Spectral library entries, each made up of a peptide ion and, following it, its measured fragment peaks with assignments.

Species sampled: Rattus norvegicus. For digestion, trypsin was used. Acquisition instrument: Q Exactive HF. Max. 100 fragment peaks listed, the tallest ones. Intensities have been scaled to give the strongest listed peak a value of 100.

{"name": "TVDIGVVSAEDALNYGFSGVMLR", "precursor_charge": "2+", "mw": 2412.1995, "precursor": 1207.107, "data": [[173.128, 17, "a2"], [175.118, 17, "y1"], [183.111, 3, "b2-H2O"], [201.123, 26, "b2"], [216.096, 3], [229.117, 6, "internal-DI"], [240.134, 4, "internal-VSA-H2O"], [256.164, 5, "internal-GVV"], [258.143, 4, "internal-VSA"], [270.180, 9, "internal-IGV"], [286.139, 14, "internal-DIG"], [288.203, 9, "y2"], [298.139, 3, "b3-H2O"], [312.155, 3], [316.149, 59, "b3"], [328.185, 3, "internal-VDI"], [339.202, 6], [353.217, 4], [355.159, 3], [357.212, 11, "internal-VVSA"], [369.173, 5], [369.248, 4, "internal-IGVV"], [370.194, 4], [373.172, 6], [385.207, 22, "internal-VDIG"], [387.186, 4, "internal-VSAE"], [401.242, 7, "a4"], [411.223, 3, "b4-H2O"], [413.202, 4], [415.217, 5], [419.242, 19, "y3"], [429.236, 6, "b4"], [438.268, 3], [439.255, 3], [440.246, 3], [454.227, 6], [456.279, 4], [458.259, 4, "a5"], [468.244, 37, "b5-H2O"], [471.186, 6], [472.243, 9], [483.280, 4], [484.276, 14], [486.254, 30, "b5"], [518.309, 3, "y4"], [539.325, 5], [540.303, 7], [549.299, 4], [553.296, 3], [557.335, 7], [567.312, 35, "b6-H2O"], [571.307, 6], [575.333, 13, "y5"], [576.329, 3], [584.271, 3], [585.325, 26, "b6"], [626.313, 4], [654.336, 3], [658.305, 3], [662.365, 21, "y6"], [666.383, 11, "b7-H2O"], [667.375, 3], [672.333, 3], [684.396, 7, "b7"], [685.387, 3], [725.373, 4], [729.337, 3], [753.396, 3], [771.396, 4], [809.431, 10, "y7"], [824.431, 4], [842.431, 3], [866.453, 46, "y8"], [1029.517, 32, "y9"], [1031.507, 4], [1043.547, 3], [1126.521, 3], [1139.550, 3, "b12-H2O"], [1143.558, 53, "y10"], [1256.644, 27, "y11"], [1327.678, 39, "y12"], [1330.641, 3], [1425.674, 3, "y13-NH3"], [1442.707, 34, "y13"], [1553.745, 5, "y14-H2O"], [1554.716, 3, "y14-NH3"], [1571.749, 42, "y14"], [1642.787, 35, "y15"], [1711.828, 6], [1712.802, 7, "y16-NH3"], [1729.822, 100, "y16"], [1810.869, 4, "y17-H2O"], [1811.877, 7, "y17-H2O isotope"], [1812.854, 4], [1828.899, 62, "y17"], [1830.864, 25], [1831.834, 7], [1927.975, 7], [1984.988, 26, "y19"], [1986.960, 12]]}
Reliability: 99%

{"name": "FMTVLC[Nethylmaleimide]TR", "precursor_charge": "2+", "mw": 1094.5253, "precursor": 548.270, "data": [[84.045, 8], [84.081, 13], [86.097, 56, "Imm-L/I"], [87.055, 2], [101.071, 7], [102.055, 6], [104.053, 15, "Imm-M"], [110.071, 7], [112.087, 2, "Imm-R-NH3"], [120.081, 100, "Imm-F"], [129.065, 3], [129.102, 24], [129.113, 2, "Imm-R"], [130.065, 6], [130.086, 4], [136.075, 13], [141.102, 3], [143.081, 4], [143.118, 3], [147.113, 7], [155.117, 4], [157.109, 2, "y1-H2O"], [157.133, 3], [158.096, 6], [159.077, 2], [159.091, 2], [169.097, 3], [171.113, 4], [171.149, 2], [173.128, 16, "internal-TV-CO"], [175.119, 16, "y1"], [177.102, 2], [183.112, 5, "internal-TV-H2O"], [183.148, 2], [185.165, 6], [187.143, 3], [191.084, 3], [197.128, 3], [199.108, 2], [199.180, 2], [201.068, 3], [201.123, 11, "internal-TV"], [203.118, 98], [205.099, 2, "internal-MT-CO"], [209.128, 2], [215.084, 2, "internal-MT-H2O"], [218.151, 2], [219.149, 2], [223.154, 5], [226.118, 2], [227.101, 2], [231.113, 3], [233.094, 4, "internal-MT"], [233.165, 2], [235.106, 2], [244.165, 2], [251.121, 67, "a2"], [251.148, 4], [254.150, 6], [259.139, 4, "y2-NH3"], [262.090, 2], [276.167, 5, "y2"], [279.115, 16, "b2"], [283.141, 2], [302.115, 2, "internal-C[Nethylmaleimide]T-CO"], [302.474, 2], [303.212, 2], [314.151, 4, "internal-MTV-H2O"], [314.206, 3, "internal-TVL"], [330.111, 2, "internal-C[Nethylmaleimide]T"], [332.162, 3, "internal-MTV"], [362.151, 10, "b3-H2O"], [380.158, 5], [381.212, 2], [419.204, 4], [435.208, 2], [465.731, 5, "y7-H2O 2+"], [484.325, 3], [487.196, 4, "y3-NH3"], [504.222, 14, "y3"], [520.245, 2], [560.315, 3], [585.333, 4], [587.206, 2], [600.279, 3, "y4-NH3"], [617.307, 40, "y4"], [658.387, 3], [682.338, 2], [716.376, 24, "y5"], [723.377, 4], [773.392, 4], [799.420, 2], [817.422, 76, "y6"], [827.404, 6], [828.397, 2], [852.414, 4], [864.405, 3], [930.452, 4, "y7-H2O"], [948.458, 10, "y7"], [951.477, 4]]}
Reliability: 99%

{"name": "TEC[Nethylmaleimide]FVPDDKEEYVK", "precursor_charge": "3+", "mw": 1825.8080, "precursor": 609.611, "data": [[126.014, 2], [129.102, 23, "y1-H2O"], [130.086, 12, "y1-NH3"], [136.076, 9, "Imm-Y"], [140.070, 25], [144.780, 2], [147.113, 19, "y1"], [158.081, 5], [158.872, 3], [159.076, 4], [168.065, 19], [170.045, 4], [175.119, 3], [185.092, 17], [186.076, 3], [197.171, 2], [201.069, 24], [203.102, 95, "a2"], [210.101, 2], [213.087, 12, "b2-H2O"], [214.847, 7], [219.148, 13, "internal-FV-CO"], [226.121, 3], [231.097, 46, "b2"], [246.181, 9, "y2"], [247.142, 3, "internal-FV"], [302.480, 4], [312.102, 4], [328.115, 6, "internal-PDD"], [340.095, 5, "internal-EC[Nethylmaleimide]-H2O"], [348.137, 100, "internal-C[Nethylmaleimide]F-CO"], [350.136, 4], [355.069, 4], [358.107, 9, "internal-EC[Nethylmaleimide]"], [376.131, 55, "internal-C[Nethylmaleimide]F"], [378.131, 3], [398.215, 4, "y6 2+"], [409.245, 5, "y3"], [422.154, 4, "internal-EEY"], [447.207, 2], [455.727, 11, "y7 2+"], [456.217, 8], [459.152, 9, "b3"], [475.198, 10, "internal-C[Nethylmaleimide]FV"], [487.164, 3, "internal-EC[Nethylmaleimide]F-H2O"], [505.175, 4, "internal-EC[Nethylmaleimide]F"], [513.244, 5, "y8 2+"], [538.286, 5, "y4"], [552.759, 4, "y9-H2O 2+"], [561.767, 63, "y9 2+"], [567.242, 4], [569.491, 2], [585.254, 3, "internal-PDDKE"], [611.305, 8, "y10 2+"], [649.313, 3, "y5-H2O"], [667.323, 11, "y5"], [714.293, 9, "internal-PDDKEE"], [795.420, 9, "y6"], [798.869, 3, "y12 2+"], [877.356, 21], [910.443, 11, "y7"], [948.429, 3], [976.419, 22], [1007.460, 2, "y8-H2O"], [1025.481, 9, "y8"], [1104.519, 4, "y9-H2O"], [1122.528, 72, "y9"], [1189.489, 2], [1221.598, 5, "y10"]]}
Reliability: 99%

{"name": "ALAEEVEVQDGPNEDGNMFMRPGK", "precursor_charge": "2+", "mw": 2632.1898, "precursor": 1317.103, "data": [[185.128, 12, "b2"], [201.086, 15, "internal-AE"], [229.118, 7, "internal-EV"], [256.165, 11, "b3"], [259.091, 6, "internal-EE"], [300.153, 3], [301.186, 20, "y3"], [314.170, 5, "internal-LAE"], [330.128, 19, "internal-AEE"], [340.150, 6, "internal-EEV-H2O"], [357.215, 4, "a4"], [358.160, 10, "internal-EEV"], [367.194, 5, "b4-H2O"], [385.206, 14, "b4"], [401.160, 6], [411.183, 4], [413.240, 3], [425.202, 3], [429.195, 11, "internal-AEEV"], [443.213, 6, "internal-LAEE"], [457.288, 13, "y4"], [466.264, 3], [469.228, 3], [484.275, 6], [486.254, 6, "a5"], [487.197, 4], [496.236, 7, "b5-H2O"], [497.253, 3], [500.232, 8], [514.249, 26, "b5"], [524.270, 5], [540.225, 3], [542.281, 7], [558.237, 8], [568.297, 9], [585.323, 8, "a6"], [588.327, 9, "y5"], [595.308, 8, "b6-H2O"], [613.317, 30, "b6"], [629.275, 10], [643.290, 6], [657.309, 5], [671.323, 5], [697.340, 4], [712.391, 4], [714.364, 6, "a7"], [724.352, 6, "b7-H2O"], [728.345, 6], [735.393, 14, "y6"], [742.359, 39, "b7"], [770.387, 3], [775.343, 5, "y14 2+"], [823.413, 3, "b8-H2O"], [841.427, 19, "b8"], [866.435, 8, "y7"], [888.372, 3, "y16-NH3 2+"], [909.402, 3], [946.422, 6, "y17 2+"], [969.478, 3, "b9"], [980.473, 3, "y8"], [1010.942, 5, "y18 2+"], [1037.498, 59, "y9"], [1060.477, 5, "y19 2+"], [1084.509, 7, "b10"], [1085.527, 3], [1124.986, 3], [1152.525, 15, "y10"], [1189.521, 3, "y21 2+"], [1225.046, 4, "y22 2+"], [1249.511, 4], [1281.573, 8, "y11"], [1308.102, 5, "p-H2O 2+"], [1308.595, 13, "p-NH3 2+"], [1395.613, 3, "y12"], [1421.598, 6], [1475.617, 3], [1492.658, 23, "y13"], [1531.685, 5, "y14-H2O"], [1532.663, 10, "y14-NH3"], [1549.686, 100, "y14"], [1646.694, 4, "y15-H2O"], [1647.684, 9, "y15-NH3"], [1664.710, 41, "y15"], [1757.767, 3], [1758.729, 4], [1774.797, 8], [1775.752, 25, "y16-NH3"], [1777.719, 7], [1792.776, 38, "y16"], [1874.816, 6, "y17-NH3"], [1875.774, 3], [1891.850, 25, "y17"], [1892.830, 24], [1893.801, 10], [2002.880, 4, "y18-H2O"], [2003.864, 7, "y18-NH3"], [2020.882, 22, "y18"], [2119.950, 8, "y19"], [2121.990, 4], [2333.039, 4]]}
Reliability: 99%